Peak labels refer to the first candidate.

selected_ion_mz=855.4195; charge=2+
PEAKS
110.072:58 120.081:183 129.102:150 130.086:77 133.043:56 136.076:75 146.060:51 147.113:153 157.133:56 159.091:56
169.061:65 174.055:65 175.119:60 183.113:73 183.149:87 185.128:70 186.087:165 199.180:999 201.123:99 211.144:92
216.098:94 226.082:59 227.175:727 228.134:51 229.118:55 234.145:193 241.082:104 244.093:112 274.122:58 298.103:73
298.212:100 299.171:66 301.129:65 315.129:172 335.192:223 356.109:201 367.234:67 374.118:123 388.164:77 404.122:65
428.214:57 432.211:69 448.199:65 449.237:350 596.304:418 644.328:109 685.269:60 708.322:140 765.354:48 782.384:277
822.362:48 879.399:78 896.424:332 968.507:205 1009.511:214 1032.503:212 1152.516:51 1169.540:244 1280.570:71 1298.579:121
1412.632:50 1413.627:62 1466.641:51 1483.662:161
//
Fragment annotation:
- 147.113: y1 +K
- 234.145: y2 +S
- 335.192: y3 +T
- 449.237: y4 +N
- 596.304: y5 +F
- 782.384: y6 +W
- 896.424: y7 +N
- 1009.511: y8 +L
- 1169.540: y9 +C[Carbamidomethyl]
- 1298.579: y10 +E
- 1412.632: y11 +N
- 1483.662: y12 +A
- 227.175: b2 +IL
- 298.212: b3 +A
- 129.102: y1-18
- 130.086: y1-17
- 432.211: y4-17
- 765.354: y6-17
- 879.399: y7-17
- 1152.516: y9-17
- 1280.570: y10-18
- 1466.641: y12-17
- 199.180: a2
- 157.133: LA-28 internal
- 185.128: LA internal
- 186.087: AN internal
- 216.098: NT internal
- 226.082: NE-18 internal
- 228.134: LN internal
- 244.093: NE internal
- 274.122: C[Carbamidomethyl]L internal
- 299.171: LAN internal
- 301.129: NW internal
- 315.129: ANE internal
- 388.164: C[Carbamidomethyl]LN internal
- 404.122: NEC[Carbamidomethyl] internal
- 428.214: LANE internal
- 448.199: NWF internal
- 120.081: imm. F
- 133.043: imm. C(cam)
- 159.091: imm. W
- 1413.627: y11 13C
Hits:
  ILANEC[Carbamidomethyl]LNWFNTSK	99%
Modified residues: carbamidomethylation on C6 | Explained intensity: 76% | Bond coverage: 12 of 13 | Observed mass: 1708.824 Da | Stretches of unproven order: none

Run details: Species listed for the study: Spodoptera frugiperda and Trichoplusia ni. For digestion, trypsin was used. Multiply charged fragments may be listed at their singly charged m/z, since the data were charge-deconvoluted.